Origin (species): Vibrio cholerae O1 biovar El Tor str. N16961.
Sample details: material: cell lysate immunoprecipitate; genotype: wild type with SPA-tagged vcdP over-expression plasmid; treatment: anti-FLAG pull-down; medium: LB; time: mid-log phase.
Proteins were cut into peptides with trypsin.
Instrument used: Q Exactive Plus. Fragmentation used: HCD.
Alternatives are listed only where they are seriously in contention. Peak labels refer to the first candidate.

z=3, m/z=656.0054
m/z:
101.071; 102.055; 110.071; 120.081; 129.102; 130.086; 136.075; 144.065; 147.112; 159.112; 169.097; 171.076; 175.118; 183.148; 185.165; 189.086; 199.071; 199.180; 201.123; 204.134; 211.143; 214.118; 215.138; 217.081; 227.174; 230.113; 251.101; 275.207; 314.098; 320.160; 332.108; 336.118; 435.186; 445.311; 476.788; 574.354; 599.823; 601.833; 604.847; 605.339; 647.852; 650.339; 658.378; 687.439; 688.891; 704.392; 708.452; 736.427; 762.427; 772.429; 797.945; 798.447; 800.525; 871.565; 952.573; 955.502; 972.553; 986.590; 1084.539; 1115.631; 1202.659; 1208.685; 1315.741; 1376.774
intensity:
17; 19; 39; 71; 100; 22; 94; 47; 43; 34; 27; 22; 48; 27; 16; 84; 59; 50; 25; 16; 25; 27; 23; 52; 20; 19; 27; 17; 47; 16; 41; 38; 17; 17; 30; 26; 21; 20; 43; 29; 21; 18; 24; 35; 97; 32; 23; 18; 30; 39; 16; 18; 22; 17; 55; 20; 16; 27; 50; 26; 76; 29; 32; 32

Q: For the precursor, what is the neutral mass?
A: That works out to 1964.994 Da: (m/z − 1.00728) × 3.

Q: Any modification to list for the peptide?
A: No, nothing to report.

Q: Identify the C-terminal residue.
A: Residue: lysine (K).

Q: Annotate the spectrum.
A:
147.112,y1 +K
275.207,y2 +K
445.311,y4 +AV
574.354,y5 +E
687.439,y6 +I
800.525,y7 +L
871.565,y8 +A
986.590,y9 +D
1115.631,y10 +E
1202.659,y11 +S
601.833,y11^2
1315.741,y12 +I
658.378,y12^2
736.427,y14^2 +GV
217.081,b2 +DT
332.108,b3 +D
129.102,y1-H2O
130.086,y1-NH3
199.071,b2-H2O
314.098,b3-H2O
189.086,a2
320.160,int YGV
336.118,int DYG
435.186,int DYGV
102.055,imm. E
136.075,imm. Y

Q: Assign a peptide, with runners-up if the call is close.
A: DTDYGVISEDALIEAVKK
Est. probability: 99%
Also possible: none in contention

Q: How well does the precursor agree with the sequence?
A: Since the calculated m/z is 656.0054, the error works out to +0.1 ppm.

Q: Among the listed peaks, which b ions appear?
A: b2 and b3.

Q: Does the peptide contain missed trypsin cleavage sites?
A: 1 missed: after K17.